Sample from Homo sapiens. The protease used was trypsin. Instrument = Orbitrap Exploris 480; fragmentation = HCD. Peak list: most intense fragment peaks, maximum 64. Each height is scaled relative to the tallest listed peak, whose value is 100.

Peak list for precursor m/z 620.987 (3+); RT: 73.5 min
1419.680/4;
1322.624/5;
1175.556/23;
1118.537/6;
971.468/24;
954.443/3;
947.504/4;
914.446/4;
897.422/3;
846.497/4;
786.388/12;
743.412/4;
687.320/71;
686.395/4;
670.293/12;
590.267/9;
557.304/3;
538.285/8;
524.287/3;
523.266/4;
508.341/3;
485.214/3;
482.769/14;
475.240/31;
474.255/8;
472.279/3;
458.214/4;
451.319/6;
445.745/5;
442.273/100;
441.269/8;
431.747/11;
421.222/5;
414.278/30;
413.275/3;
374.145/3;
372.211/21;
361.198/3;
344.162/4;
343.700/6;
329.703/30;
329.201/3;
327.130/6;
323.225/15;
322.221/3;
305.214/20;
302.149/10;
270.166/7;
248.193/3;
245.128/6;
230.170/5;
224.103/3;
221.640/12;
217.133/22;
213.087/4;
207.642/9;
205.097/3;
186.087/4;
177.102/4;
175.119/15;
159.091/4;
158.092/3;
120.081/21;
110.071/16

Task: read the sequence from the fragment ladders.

Neutral mass 1859.939 Da (precursor m/z 620.987, 3+).

From a start of water plus a proton (19.018), the y ions read from the C-terminal end:
y1 175.119: +156.101 = R
y2 361.198: +186.079 = W
y3 475.240: +114.042 = N
y4 590.267: +115.027 = D
y5 687.320: +97.053 = P
y6 786.388: +99.068 = V
y7 914.446: +128.058 = Q
y8 971.468: +57.022 = G
y9 1118.537: +147.069 = F
y10 1175.556: +57.019 = G
y11 1322.624: +147.068 = F
y12 1419.680: +97.056 = P
From the last y ion up to MH+: 441.27 = H with the terminal +304.21

b fragments, read from the N-terminus, starting with one proton (1.007):
b1 442.273: +441.266 = H with the terminal +304.21
b3 686.395: +244.122 = perhaps F + P, or L/I + M (order unknown)
b4 743.412: +57.017 = G
b6 947.504: +204.092 = perhaps F + G (order unknown)

The spectrum matches [TMTpro]-HPFGFGQVPDNWR, whose calculated mass is 1859.939 Da.

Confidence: near certain
Ion assignments:
y1 +R	175.119
y2 +W	361.198
y3 +N	475.240
y4 +D	590.267
y5 +P	687.320
y5++	344.162
y6 +V	786.388
y7 +Q	914.446
y8 +G	971.468
y9 +F	1118.537
y10 +G	1175.556
y11 +F	1322.624
y12 +P	1419.680
b1 +[TMTpro]-H	442.273
b1++	221.640
b2++ +P	270.166
b3 +F	686.395
b3++	343.700
b4 +G	743.412
b4++	372.211
b5++ +F	445.745
b6 +G	947.504
b6++	474.255
b7++ +Q	538.285
y1-NH3	158.092
y3-NH3	458.214
y5-NH3	670.293
y7-NH3	897.422
y8-NH3	954.443
a1	414.278
int FG-CO	177.102
int GQ	186.087
int FG	205.097
int PD	213.087
int PF-CO	217.133
int PF	245.128
int PFG	302.149
int PDN	327.130
Imm-H	110.071
Imm-F	120.081
Imm-W	159.091
intact tag	305.214